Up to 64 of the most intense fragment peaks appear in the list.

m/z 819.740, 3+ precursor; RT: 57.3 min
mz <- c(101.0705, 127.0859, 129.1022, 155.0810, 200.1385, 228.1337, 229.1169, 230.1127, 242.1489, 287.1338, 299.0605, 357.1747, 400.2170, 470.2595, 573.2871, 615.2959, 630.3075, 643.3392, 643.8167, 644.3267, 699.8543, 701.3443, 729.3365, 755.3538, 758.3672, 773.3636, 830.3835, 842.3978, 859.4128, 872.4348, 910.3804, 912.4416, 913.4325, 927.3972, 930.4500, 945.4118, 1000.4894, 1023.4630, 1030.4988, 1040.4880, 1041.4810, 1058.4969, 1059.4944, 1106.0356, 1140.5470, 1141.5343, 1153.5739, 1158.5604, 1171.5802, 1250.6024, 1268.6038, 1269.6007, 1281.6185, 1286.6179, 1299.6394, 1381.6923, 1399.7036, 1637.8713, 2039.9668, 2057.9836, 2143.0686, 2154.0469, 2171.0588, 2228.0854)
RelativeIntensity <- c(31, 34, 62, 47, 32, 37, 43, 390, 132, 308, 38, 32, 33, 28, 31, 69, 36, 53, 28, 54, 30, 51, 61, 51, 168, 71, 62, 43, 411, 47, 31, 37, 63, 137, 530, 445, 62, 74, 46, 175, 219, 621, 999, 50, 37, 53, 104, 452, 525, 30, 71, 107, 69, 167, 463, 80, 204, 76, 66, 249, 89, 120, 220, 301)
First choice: EDKEINSEIIQVEATDKDLGPN (99%)
Modified residues: none
Monoisotopic mass: 2456.1918 Da
Share of listed intensity explained: 89%
Cleavages seen: 14 of 21
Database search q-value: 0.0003
Source protein: FAT atypical cadherin 1 (FAT1, A0A3Q1M5W5)
Protein's organism: Bos taurus
Residues whose order the peaks leave open: E1-I5, S7-E8, K17-D18, P21-N22
Assigned peaks: 101.0705 [imm(Q)]; 127.0859 [internal GP-28]; 155.0810 [internal GP]; 200.1385 [internal IN-28]; 228.1337 [internal IN]; 229.1169 [internal VE]; 230.1127 [y2]; 242.1489 [internal IQ]; 287.1338 [y3]; 357.1747 [internal EIN]; 400.2170 [y4]; 470.2595 [internal IQVE]; 615.2959 [b5]; 643.3392 [y6]; 643.8167 [y12^2]; 699.8543 [b12^2]; 701.3443 [a6]; 729.3365 [b6]; 758.3672 [y7]; 859.4128 [y8]; 912.4416 [y9-18]; 927.3972 [b8-18]; 930.4500 [y9]; 945.4118 [b8]; 1030.4988 [a9]; 1040.4880 [b9-18]; 1058.4969 [b9]; 1059.4944 [y10]; 1106.0356 [b20-17^2]; 1140.5470 [y11-18]; 1141.5343 [y11-17]; 1153.5739 [b10-18]; 1158.5604 [y11]; 1171.5802 [b10]; 1268.6038 [y12-18]; 1269.6007 [y12-17]; 1281.6185 [b11-18]; 1286.6179 [y12]; 1299.6394 [b11]; 1381.6923 [b12-17]; 1399.7036 [y13]; 2039.9668 [b18-18]; 2057.9836 [b18]; 2143.0686 [a19]; 2154.0469 [b19-17]; 2171.0588 [b19]; 2228.0854 [b20]

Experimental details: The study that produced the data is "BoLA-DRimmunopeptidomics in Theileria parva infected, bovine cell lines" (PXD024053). The biological material was derived from Bos taurus. Digestion protocol: none (no protease).